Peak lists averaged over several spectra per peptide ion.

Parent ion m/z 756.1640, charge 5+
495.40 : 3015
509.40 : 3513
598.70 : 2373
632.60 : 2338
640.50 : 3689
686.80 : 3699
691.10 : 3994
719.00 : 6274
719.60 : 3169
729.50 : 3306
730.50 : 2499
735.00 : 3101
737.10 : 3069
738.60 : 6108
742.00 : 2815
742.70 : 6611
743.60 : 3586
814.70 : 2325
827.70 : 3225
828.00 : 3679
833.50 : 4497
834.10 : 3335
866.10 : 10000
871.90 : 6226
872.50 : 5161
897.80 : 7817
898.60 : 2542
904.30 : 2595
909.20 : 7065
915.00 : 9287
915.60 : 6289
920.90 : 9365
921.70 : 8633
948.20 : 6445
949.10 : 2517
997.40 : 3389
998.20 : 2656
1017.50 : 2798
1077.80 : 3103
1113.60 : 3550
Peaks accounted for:
  691.10 y5
  948.20 y16^2
  632.60 y16^3
  997.40 y17^2 +V
  1077.80 y18^2 +C(cam)
  814.70 y21^3 +TDA
  871.90 y23^3 +DG
  920.90 y24^3 +F
  904.30 b7
  1017.50 b8 +I
  509.40 b8^2
  640.50 b10^2 +FD
  719.60 b12^2 +GT
Potential peptides: {"TKAEWC(cam)QIFDGTDAC(cam)VTPVLTLEEALHHQHNR": 0.90}
Mods: carbamidomethylation on C6 and carbamidomethylation on C15
Chemical formula: C163H250N48O52S2
Cleavages seen: 10 of 31
Protein: Alpha-methylacyl-CoA racemase (Amacr, P70473)
Location: 279-310
Organism: Rattus norvegicus

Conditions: The sample comes from Rattus norvegicus. Fragmentation mode: CID. Fragments were measured at unit resolution, so match them within 0.5 m/z.